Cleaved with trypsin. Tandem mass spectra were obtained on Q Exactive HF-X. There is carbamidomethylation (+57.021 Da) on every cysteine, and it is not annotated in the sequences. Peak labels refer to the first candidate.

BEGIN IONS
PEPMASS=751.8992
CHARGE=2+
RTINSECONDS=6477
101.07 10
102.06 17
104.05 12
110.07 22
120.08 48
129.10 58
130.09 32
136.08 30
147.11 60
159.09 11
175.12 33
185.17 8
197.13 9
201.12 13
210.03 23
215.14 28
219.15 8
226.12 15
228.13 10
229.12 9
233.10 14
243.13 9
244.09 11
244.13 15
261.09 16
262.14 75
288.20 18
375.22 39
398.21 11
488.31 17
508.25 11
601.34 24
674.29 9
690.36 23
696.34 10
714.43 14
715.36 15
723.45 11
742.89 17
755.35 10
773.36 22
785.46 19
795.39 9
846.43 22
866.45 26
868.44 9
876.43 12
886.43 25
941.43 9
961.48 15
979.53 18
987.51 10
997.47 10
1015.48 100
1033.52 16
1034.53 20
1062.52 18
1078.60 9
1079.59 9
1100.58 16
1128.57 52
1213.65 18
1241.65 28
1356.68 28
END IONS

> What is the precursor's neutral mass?
With 1.00728 as the proton mass, (m/z − 1.00728) × 2 = 1501.784 Da.

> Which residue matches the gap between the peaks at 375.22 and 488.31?
The gap amounts to 113.09; the matching residue is leucine or isoleucine (L/I) at residue mass 113.08.

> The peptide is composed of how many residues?
A total of 12 residues.

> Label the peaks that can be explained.
m/z 147.11: y1
m/z 262.14: y2
m/z 375.22: y3
m/z 488.31: y4
m/z 243.13: b2
m/z 674.29: b5
m/z 773.36: b6
m/z 1015.48: b8
m/z 508.25: b8(2+)
m/z 1128.57: b9
m/z 1241.65: b10
m/z 1356.68: b11
m/z 129.10: y1-H2O
m/z 130.09: y1-NH3
m/z 244.13: y2-H2O
m/z 755.35: b6-H2O
m/z 868.44: b7-H2O
m/z 997.47: b8-H2O
m/z 102.06: a1
m/z 215.14: a2
m/z 1100.58: a9
m/z 742.89: parent-H2O(2+)
m/z 201.12: int LD-CO
m/z 229.12: int LD

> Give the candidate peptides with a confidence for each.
{"EICRDVLEILDK": "99%"}

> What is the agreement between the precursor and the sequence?
Against the calculated m/z of 751.8978, the error is +1.9 ppm.

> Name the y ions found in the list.
y1, y2, y3 and y4.

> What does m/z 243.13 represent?
Peak m/z 243.13 -> b2: the first 2 residues (EI), charge 1+.